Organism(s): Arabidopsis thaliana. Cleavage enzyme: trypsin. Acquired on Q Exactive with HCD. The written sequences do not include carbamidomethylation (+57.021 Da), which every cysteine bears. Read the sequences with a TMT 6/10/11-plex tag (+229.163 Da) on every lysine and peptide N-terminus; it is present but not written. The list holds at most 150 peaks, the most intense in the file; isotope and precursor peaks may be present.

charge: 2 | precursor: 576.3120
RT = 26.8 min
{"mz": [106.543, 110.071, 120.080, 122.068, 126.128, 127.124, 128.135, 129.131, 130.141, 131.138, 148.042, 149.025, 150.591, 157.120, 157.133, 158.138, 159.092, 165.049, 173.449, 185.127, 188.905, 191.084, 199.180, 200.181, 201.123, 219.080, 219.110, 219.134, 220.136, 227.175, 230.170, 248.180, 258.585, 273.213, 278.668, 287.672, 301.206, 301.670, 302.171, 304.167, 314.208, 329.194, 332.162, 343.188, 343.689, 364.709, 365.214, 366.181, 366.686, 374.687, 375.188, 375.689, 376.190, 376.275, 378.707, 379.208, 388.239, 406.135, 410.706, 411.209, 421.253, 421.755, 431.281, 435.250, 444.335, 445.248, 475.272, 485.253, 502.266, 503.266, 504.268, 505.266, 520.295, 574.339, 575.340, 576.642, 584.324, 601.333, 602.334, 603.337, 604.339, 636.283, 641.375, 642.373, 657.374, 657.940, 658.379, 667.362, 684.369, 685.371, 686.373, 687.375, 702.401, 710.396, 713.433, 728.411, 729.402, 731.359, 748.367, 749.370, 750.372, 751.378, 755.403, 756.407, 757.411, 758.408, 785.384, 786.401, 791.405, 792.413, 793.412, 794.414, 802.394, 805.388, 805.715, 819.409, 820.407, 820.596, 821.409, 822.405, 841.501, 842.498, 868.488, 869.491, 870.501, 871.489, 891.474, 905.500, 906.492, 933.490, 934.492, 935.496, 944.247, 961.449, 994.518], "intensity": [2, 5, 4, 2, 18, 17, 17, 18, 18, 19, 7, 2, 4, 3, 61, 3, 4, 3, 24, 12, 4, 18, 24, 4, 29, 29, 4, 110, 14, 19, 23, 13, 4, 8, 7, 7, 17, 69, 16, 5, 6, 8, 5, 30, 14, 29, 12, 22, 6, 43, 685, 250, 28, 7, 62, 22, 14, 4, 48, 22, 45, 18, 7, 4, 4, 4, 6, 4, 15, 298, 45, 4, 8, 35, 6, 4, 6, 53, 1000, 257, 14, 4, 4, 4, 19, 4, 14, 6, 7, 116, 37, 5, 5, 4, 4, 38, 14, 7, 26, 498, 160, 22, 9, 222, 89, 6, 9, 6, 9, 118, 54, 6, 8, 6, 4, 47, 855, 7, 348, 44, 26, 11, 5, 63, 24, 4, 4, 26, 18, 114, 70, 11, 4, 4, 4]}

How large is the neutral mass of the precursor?
1150.609 Da, which is the difference m/z − 1.00728 multiplied by 2.

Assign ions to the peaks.
219.13: y2 +LS | 301.21: b1 +A | 388.24: b2 +S | 503.27: b3 +D | 602.33: b4 +V | 749.37: b5 +M[Oxidation] | 820.41: b6 +A | 933.49: b7 +I | 201.12: y2-H2O | 314.21: y3-H2O | 485.25: b3-H2O | 584.32: b4-H2O | 685.37: b5-CH4SO | 731.36: b5-H2O | 756.41: b6-CH4SO | 802.39: b6-H2O | 869.49: b7-CH4SO | 273.21: a1 | 475.27: a3 | 574.34: a4 | 792.41: a6 | 905.50: a7 | 157.13: int(AI-CO) | 185.13: int(AI) | 191.08: int(M[Oxidation]A-CO) | 199.18: int(IL-CO) | 219.08: int(M[Oxidation]A) | 227.18: int(IL) | 332.16: int(M[Oxidation]AI) | 445.25: int(M[Oxidation]AIL) | 230.17: whole tag | 126.13: tag reporter | 127.12: tag reporter | 128.14: tag reporter | 129.13: tag reporter | 130.14: tag reporter | 131.14: tag reporter | 158.14: int(AI-CO) 13C | 200.18: int(IL-CO) 13C | 220.14: y2 13C | 504.27: b3 13C | 575.34: a4 13C | 603.34: b4 13C | 604.34: b4 13C2 | 686.37: b5-CH4SO 13C | 687.38: b5-CH4SO 13C2 | 750.37: b5 13C | 751.38: b5 13C2 | 757.41: b6-CH4SO 13C | 758.41: b6-CH4SO 13C2 | 793.41: a6 13C | 794.41: a6 13C2 | 821.41: b6 13C | 822.41: b6 13C2 | 870.50: b7-CH4SO 13C | 934.49: b7 13C | 935.50: b7 13C2

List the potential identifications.
ASDVM[Oxidation]AILS, near certain, 99%

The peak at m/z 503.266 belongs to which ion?
Peak m/z 503.266 -> b3: the first 3 residues (ASD), charge 1+.

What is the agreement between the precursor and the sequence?
Referenced to the computed m/z of 576.3126, the error is -1.1 ppm.